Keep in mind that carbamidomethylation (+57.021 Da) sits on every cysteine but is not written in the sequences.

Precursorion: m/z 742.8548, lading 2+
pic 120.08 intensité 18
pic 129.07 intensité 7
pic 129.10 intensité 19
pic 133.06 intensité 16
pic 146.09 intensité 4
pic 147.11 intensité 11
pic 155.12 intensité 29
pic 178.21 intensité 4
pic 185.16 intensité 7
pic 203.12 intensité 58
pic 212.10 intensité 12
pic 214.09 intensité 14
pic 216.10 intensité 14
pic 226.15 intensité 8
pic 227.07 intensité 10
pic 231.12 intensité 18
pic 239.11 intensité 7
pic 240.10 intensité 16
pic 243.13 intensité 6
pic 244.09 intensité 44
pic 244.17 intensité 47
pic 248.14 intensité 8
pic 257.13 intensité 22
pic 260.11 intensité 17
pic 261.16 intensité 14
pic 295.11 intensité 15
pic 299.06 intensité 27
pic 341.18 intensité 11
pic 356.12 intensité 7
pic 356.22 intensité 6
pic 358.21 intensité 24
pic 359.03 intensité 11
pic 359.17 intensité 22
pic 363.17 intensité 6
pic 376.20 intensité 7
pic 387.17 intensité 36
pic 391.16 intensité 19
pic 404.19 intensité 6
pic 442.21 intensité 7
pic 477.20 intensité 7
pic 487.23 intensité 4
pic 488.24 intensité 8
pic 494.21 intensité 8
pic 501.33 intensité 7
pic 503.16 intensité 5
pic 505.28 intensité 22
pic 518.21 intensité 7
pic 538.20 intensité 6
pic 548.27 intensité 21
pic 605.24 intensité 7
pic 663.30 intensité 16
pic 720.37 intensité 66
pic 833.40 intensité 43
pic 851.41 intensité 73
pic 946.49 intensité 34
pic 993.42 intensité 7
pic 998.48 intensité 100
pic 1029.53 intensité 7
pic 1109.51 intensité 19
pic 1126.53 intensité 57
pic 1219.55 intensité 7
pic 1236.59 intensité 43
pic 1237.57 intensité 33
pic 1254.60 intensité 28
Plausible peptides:
1. VMQQFMSQFNPK: secure
Chemical formula: C66H101N17O18S2
Theoretical neutral mass: 1483.6952 Da
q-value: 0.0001
Source protein: Uncharacterized protein LOC113505135 (LOC113505135, A0A7E5WSA1)
Neutral mass: 1483.695 Da
Residues whose order the peaks leave open: V1-M2, S7-Q8
Fragment assignments: [(120.08, "Imm-F"), (129.10, "y1-H2O"), (147.11, "y1"), (203.12, "a2"), (212.10, "int NP"), (216.10, "int SQ"), (226.15, "y2-H2O"), (231.12, "b2"), (244.17, "y2"), (257.13, "int QQ"), (260.11, "int MQ"), (341.18, "y3-NH3"), (358.21, "y3"), (359.17, "b3"), (363.17, "int SQF"), (404.19, "int QQF"), (487.23, "b4"), (494.21, "int QFMS"), (505.28, "y4"), (720.37, "y6"), (833.40, "y7-H2O"), (851.41, "y7"), (998.48, "y8"), (1126.53, "y9"), (1236.59, "y10-H2O"), (1237.57, "y10-NH3"), (1254.60, "y10")]

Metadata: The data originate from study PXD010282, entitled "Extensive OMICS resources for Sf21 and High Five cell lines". Organisms in this study: Spodoptera frugiperda and Trichoplusia ni. Experimental condition: strain: High Five; material: cells; extract: tryptic peptides, high pH reversed-phase prefractionated; method: MaxQuant Andromeda peak list, HCD FTMS. Protein digestion was performed with trypsin. Fragment peaks have been charge-reduced to 1+ wherever their charge could be determined.